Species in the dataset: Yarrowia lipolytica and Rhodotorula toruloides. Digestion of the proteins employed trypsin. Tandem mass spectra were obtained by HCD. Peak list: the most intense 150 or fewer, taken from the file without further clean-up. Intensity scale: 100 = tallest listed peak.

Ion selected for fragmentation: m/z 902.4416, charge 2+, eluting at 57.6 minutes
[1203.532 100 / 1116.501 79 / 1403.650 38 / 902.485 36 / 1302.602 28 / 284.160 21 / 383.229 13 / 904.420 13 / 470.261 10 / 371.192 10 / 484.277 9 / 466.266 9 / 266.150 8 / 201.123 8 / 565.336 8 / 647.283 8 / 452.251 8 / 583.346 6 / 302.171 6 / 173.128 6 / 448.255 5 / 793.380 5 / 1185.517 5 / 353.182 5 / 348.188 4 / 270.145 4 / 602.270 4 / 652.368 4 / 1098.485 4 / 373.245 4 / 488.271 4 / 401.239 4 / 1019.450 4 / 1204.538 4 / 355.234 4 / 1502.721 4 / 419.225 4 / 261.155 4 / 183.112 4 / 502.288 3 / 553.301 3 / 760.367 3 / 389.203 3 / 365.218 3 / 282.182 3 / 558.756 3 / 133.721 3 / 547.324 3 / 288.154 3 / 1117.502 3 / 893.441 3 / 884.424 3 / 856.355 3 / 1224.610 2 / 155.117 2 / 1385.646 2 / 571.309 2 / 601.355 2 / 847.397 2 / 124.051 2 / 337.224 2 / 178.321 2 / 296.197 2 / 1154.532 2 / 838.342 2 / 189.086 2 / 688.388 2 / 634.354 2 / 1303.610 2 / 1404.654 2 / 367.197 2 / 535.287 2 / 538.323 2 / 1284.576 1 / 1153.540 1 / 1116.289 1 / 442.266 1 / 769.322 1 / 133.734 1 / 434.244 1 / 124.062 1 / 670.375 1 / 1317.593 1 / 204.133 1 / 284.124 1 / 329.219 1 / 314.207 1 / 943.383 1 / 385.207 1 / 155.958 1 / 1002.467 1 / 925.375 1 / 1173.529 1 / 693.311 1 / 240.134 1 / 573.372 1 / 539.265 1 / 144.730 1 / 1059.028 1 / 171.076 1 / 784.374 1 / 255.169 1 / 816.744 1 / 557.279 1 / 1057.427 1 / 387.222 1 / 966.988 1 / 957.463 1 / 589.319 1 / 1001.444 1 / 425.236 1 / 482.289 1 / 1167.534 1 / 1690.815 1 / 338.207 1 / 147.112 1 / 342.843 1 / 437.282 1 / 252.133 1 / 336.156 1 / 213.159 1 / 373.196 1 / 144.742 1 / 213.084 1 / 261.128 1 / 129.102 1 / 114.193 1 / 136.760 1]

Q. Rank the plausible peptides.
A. ISTVTVSPDGSLC[+125.0477]ASGGK
Certainty: almost certain, 99%
Could also be: n/a

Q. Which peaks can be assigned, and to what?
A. {"147.112": "y1", "204.133": "y2", "261.155": "y3", "348.188": "y4", "419.225": "y5", "647.283": "y6", "760.367": "y7", "847.397": "y8", "904.420": "y9", "1019.450": "y10", "1116.501": "y11", "558.756": "y11^2", "1203.532": "y12", "602.270": "y12^2", "1302.602": "y13", "1403.650": "y14", "1502.721": "y15", "201.123": "b2", "302.171": "b3", "401.239": "b4", "502.288": "b5", "601.355": "b6", "688.388": "b7", "129.102": "y1-H2O", "1001.444": "y10-H2O", "1098.485": "y11-H2O", "1185.517": "y12-H2O", "793.380": "y16-H2O^2", "183.112": "b2-H2O", "284.160": "b3-H2O", "383.229": "b4-H2O", "484.277": "b5-H2O", "583.346": "b6-H2O", "670.375": "b7-H2O", "173.128": "a2", "373.245": "a4", "893.441": "prec-H2O^2", "171.076": "int(ST-H2O)", "189.086": "int(ST)", "270.145": "int(STV-H2O)", "288.154": "int(STV)", "385.207": "int(TVSP)", "387.222": "int(VTVS)", "389.203": "int(STVT)", "1117.502": "y11 iso1", "1204.538": "y12 iso1", "1303.610": "y13 iso1", "1404.654": "y14 iso1"}

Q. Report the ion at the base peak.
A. m/z: 1203.532 | Ion: y12 | Description: the last 12 residues (SPDGSLCASGGK), charge 1+

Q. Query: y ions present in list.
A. y1, y2, y3, y4, y5, y6, y7, y8, y9, y10, y11, y12, y13, y14 and y15.

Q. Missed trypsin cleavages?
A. No, none.

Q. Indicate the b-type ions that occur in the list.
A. b2, b3, b4, b5, b6 and b7.